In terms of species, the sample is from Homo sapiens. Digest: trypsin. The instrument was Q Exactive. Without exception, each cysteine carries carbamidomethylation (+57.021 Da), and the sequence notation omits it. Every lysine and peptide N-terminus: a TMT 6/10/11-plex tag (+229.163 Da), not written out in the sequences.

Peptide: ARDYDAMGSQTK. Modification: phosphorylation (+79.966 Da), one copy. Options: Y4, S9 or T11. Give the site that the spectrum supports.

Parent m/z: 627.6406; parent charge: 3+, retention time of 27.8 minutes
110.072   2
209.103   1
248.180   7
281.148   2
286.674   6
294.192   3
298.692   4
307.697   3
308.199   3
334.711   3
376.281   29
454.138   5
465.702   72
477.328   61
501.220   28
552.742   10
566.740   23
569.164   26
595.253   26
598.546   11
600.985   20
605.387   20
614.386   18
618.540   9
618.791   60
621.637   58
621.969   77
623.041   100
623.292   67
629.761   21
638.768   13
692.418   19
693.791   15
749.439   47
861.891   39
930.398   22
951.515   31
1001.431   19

The location is Y4: ARDY[Phospho]DAMGSQTK. The evidence from b5²⁺ at 465.702, y5 at 749.439 and y7 at 951.515 fits Y4 and not S9. Compatible with b5²⁺ at 465.702, y2 at 477.328 and y5 at 749.439: Y4. Not compatible: T11.

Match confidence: 99%
Marked peaks: b3²⁺ = 286.674, y3-H2O²⁺ = 294.192, y1 = 376.281, b5²⁺ = 465.702, y2 = 477.328, b6²⁺ = 501.220, b7²⁺ = 566.740, b8²⁺ = 595.253, y3 = 605.387, precursor-H2O³⁺ = 621.637, precursor-NH3³⁺ = 621.969, b9-H2O²⁺ = 629.761, b9²⁺ = 638.768, y4 = 692.418, b10-H2O²⁺ = 693.791, y5 = 749.439, b5 = 930.398, y7 = 951.515, b6 = 1001.431